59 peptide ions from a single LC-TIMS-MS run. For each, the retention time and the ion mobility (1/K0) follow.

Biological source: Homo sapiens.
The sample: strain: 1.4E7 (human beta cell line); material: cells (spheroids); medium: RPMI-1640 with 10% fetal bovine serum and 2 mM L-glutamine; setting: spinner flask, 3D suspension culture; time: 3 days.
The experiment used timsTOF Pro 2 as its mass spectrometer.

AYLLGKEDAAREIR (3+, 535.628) RT 17.5 min; 1/K0 = 0.853
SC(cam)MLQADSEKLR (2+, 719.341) RT 15.6 min; 1/K0 = 0.999
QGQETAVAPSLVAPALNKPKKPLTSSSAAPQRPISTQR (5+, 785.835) RT 21.2 min; 1/K0 = 1.033
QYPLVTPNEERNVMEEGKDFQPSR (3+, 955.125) RT 29.0 min; 1/K0 = 1.118
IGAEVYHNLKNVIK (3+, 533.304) RT 23.6 min; 1/K0 = 0.790
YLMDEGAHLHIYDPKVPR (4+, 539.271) RT 26.1 min; 1/K0 = 0.830
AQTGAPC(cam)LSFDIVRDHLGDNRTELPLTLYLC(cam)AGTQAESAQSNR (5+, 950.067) RT 41.4 min; 1/K0 = 1.109
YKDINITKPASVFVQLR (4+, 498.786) RT 31.4 min; 1/K0 = 0.802
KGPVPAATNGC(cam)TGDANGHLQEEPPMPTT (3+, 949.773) RT 20.1 min; 1/K0 = 0.996
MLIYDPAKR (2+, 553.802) RT 19.5 min; 1/K0 = 0.909
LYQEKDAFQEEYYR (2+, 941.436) RT 21.2 min; 1/K0 = 1.116
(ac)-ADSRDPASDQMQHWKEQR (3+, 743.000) RT 15.7 min; 1/K0 = 0.919
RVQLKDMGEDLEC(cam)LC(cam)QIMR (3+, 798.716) RT 37.1 min; 1/K0 = 0.913
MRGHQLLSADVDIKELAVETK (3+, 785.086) RT 29.6 min; 1/K0 = 1.027
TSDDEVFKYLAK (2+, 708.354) RT 29.8 min; 1/K0 = 1.022
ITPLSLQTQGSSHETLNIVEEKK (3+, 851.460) RT 27.1 min; 1/K0 = 1.052
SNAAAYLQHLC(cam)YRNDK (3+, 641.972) RT 23.0 min; 1/K0 = 0.874
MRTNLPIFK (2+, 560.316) RT 25.3 min; 1/K0 = 0.869
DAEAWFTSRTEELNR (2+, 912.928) RT 30.5 min; 1/K0 = 1.140
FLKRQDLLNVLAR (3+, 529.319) RT 31.1 min; 1/K0 = 0.796
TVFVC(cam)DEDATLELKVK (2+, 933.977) RT 30.4 min; 1/K0 = 1.196
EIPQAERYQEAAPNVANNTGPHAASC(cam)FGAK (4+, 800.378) RT 20.9 min; 1/K0 = 1.016
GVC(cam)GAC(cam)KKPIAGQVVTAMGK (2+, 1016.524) RT 16.6 min; 1/K0 = 1.193
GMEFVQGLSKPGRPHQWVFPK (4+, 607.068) RT 30.3 min; 1/K0 = 0.913
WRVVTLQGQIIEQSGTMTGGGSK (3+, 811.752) RT 31.8 min; 1/K0 = 1.031
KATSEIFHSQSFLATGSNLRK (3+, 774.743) RT 22.4 min; 1/K0 = 1.016
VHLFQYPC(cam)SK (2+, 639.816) RT 21.1 min; 1/K0 = 0.936
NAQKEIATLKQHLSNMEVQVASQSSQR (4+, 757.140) RT 32.4 min; 1/K0 = 0.981
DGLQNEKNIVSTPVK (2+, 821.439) RT 17.9 min; 1/K0 = 1.060
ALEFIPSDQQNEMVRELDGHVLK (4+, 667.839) RT 35.7 min; 1/K0 = 0.871
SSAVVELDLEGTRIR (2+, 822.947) RT 29.5 min; 1/K0 = 1.092
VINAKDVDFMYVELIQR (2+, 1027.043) RT 40.6 min; 1/K0 = 1.222
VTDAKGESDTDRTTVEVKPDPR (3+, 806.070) RT 9.1 min; 1/K0 = 1.014
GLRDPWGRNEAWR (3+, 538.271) RT 21.1 min; 1/K0 = 0.812
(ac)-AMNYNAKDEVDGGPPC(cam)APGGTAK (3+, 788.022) RT 20.8 min; 1/K0 = 0.995
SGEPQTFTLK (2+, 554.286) RT 19.3 min; 1/K0 = 0.841
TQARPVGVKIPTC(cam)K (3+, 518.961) RT 13.2 min; 1/K0 = 0.832
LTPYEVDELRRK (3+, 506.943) RT 18.0 min; 1/K0 = 0.761
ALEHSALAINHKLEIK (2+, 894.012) RT 18.8 min; 1/K0 = 1.173
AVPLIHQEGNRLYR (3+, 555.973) RT 17.6 min; 1/K0 = 0.809
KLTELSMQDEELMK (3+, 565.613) RT 25.8 min; 1/K0 = 0.803
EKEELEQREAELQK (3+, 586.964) RT 11.0 min; 1/K0 = 0.841
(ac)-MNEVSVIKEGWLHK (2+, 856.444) RT 35.4 min; 1/K0 = 1.123
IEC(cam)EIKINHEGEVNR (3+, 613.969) RT 13.2 min; 1/K0 = 0.827
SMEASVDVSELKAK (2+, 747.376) RT 20.3 min; 1/K0 = 1.067
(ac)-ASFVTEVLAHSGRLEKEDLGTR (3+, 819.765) RT 41.3 min; 1/K0 = 1.009
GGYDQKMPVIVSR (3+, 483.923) RT 16.6 min; 1/K0 = 0.796
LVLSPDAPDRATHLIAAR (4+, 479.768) RT 26.6 min; 1/K0 = 0.844
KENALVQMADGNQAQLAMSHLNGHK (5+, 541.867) RT 28.3 min; 1/K0 = 0.808
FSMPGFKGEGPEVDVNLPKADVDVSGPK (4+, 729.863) RT 33.7 min; 1/K0 = 0.974
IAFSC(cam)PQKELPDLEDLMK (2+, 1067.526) RT 38.8 min; 1/K0 = 1.226
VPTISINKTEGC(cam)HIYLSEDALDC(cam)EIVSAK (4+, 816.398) RT 33.5 min; 1/K0 = 1.022
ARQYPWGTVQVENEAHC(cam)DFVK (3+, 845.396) RT 27.5 min; 1/K0 = 1.046
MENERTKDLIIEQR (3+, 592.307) RT 14.6 min; 1/K0 = 0.843
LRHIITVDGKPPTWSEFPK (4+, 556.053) RT 26.8 min; 1/K0 = 0.916
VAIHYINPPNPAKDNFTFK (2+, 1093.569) RT 28.9 min; 1/K0 = 1.240
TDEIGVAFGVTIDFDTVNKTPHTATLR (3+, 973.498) RT 37.5 min; 1/K0 = 1.134
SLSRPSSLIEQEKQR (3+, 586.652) RT 13.9 min; 1/K0 = 0.838
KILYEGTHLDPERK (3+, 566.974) RT 12.7 min; 1/K0 = 0.827